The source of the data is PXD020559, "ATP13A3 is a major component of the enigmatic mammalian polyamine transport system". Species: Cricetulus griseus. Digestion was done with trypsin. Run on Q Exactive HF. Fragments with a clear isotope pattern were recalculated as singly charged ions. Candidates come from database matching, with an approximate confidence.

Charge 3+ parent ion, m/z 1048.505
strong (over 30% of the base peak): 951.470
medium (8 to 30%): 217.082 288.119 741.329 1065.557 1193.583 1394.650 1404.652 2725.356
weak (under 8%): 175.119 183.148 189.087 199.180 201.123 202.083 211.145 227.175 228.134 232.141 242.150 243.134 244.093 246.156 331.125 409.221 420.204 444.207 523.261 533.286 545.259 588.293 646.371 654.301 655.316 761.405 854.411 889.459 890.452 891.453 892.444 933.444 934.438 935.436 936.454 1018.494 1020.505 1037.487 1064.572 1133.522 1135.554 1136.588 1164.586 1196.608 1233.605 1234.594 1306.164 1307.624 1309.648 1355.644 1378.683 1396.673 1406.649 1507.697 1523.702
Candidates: none found